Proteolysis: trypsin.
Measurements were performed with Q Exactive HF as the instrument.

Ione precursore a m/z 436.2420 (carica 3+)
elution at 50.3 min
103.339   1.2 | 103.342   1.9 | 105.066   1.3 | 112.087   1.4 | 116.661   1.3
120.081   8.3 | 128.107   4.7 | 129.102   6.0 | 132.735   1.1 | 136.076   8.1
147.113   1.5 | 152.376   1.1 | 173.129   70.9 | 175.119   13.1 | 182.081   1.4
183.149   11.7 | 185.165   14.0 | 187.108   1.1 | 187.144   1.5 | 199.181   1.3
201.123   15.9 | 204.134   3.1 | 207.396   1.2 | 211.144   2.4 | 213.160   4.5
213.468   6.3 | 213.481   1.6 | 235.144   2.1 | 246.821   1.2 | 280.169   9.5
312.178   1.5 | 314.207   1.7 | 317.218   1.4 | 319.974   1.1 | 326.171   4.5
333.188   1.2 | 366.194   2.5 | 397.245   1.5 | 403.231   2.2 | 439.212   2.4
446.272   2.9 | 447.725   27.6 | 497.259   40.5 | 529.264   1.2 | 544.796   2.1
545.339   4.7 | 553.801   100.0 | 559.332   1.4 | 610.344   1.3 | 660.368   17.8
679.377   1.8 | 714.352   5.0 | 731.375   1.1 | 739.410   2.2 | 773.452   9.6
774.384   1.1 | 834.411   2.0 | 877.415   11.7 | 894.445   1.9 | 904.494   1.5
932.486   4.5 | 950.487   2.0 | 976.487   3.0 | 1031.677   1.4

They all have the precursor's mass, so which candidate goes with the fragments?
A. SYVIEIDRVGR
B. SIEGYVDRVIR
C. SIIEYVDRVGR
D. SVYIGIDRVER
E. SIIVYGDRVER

SIIVYGDRVER, option E.

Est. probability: 0.99
Interpreted peaks: 112.09 = immonium R-NH3, 136.08 = immonium Y, 173.13 = a2, 175.12 = y1, 185.17 = int IV-CO, 201.12 = b2, 213.16 = int IV, 280.17 = y4++, 314.21 = b3, 366.19 = y6++, 403.23 = y3, 439.21 = y7-NH3++, 447.73 = y7++, 497.26 = y8++, 544.80 = y9-H2O++, 553.80 = y9++, 559.33 = y4, 610.34 = y10++, 714.35 = y6-NH3, 731.38 = y6, 877.42 = y7-NH3, 894.45 = y7, 904.49 = b8, 976.49 = y8-NH3